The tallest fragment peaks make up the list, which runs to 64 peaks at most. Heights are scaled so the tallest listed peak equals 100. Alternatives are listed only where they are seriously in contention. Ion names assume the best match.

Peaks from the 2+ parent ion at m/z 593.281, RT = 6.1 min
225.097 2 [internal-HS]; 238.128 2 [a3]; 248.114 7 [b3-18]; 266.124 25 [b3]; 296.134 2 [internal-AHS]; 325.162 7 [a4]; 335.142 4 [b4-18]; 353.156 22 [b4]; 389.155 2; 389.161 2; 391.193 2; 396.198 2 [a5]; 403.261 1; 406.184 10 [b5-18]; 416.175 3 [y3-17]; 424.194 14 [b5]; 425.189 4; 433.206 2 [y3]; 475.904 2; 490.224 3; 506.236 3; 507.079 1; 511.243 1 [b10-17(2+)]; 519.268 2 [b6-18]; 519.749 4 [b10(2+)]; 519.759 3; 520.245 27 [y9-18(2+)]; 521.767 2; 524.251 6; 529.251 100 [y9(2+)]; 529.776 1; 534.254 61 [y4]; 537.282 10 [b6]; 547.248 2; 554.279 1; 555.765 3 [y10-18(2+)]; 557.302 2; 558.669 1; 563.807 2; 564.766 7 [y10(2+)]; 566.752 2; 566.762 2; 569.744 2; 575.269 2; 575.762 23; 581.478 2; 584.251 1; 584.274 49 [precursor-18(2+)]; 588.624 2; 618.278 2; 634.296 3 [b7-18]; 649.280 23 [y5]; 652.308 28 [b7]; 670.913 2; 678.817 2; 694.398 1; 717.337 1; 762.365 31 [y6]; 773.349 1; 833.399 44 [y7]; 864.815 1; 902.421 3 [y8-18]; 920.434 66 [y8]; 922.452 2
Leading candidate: GAHSALDTREE (near certain)
Theoretical neutral mass: 1184.5422 Da
Bonds covered: 9 of 10
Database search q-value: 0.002
Species: Mus musculus
Order not fixed by the main ion series: R9-E10

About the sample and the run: The sample was taken from Mus musculus. No protease was added before measurement. The data come from timsTOF HT.